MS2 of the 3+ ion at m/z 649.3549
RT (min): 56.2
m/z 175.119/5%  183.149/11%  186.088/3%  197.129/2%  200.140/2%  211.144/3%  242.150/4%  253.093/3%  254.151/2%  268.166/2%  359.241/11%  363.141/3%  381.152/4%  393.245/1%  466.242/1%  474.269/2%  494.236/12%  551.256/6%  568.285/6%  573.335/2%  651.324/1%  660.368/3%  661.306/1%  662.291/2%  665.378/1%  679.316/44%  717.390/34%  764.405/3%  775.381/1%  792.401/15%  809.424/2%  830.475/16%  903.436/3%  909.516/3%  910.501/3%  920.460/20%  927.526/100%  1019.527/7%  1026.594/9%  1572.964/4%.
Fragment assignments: 175.12 (y1), 183.15 (internal PL-CO), 186.09 (internal GQ), 197.13 (internal VP), 211.14 (internal PL), 242.15 (internal QI), 253.09 (b2), 268.17 (internal PLG), 359.24 (y3), 363.14 (b3-H2O), 381.15 (b3), 466.24 (a4), 474.27 (y4), 494.24 (b4), 551.26 (b5), 573.34 (y5), 651.32 (a6), 660.37 (y6), 661.31 (b6-H2O), 662.29 (b6-NH3), 679.32 (b6), 717.39 (y7), 764.41 (a7), 775.38 (b7-NH3), 792.40 (b7), 830.48 (y8), 903.44 (b8-NH3), 909.52 (y9-H2O), 910.50 (y9-NH3), 920.46 (b8), 927.53 (y9), 1019.53 (b9), 1026.59 (y10)
Peptide: HDQIGQIQVPLGSVDLAR
Chance of being right: 99%
Could also be: none in contention
Calculated mass: 1945.0381 Da
Cleavages seen: 15 of 17
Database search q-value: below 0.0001
Order not shown by the fragments: H1-D2, L16-A17

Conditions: Species sampled: Schistosoma mansoni. Sample conditions: material: esophageal fragment; time: adult, 45 days after mouse infection. Protein cleavage by trypsin.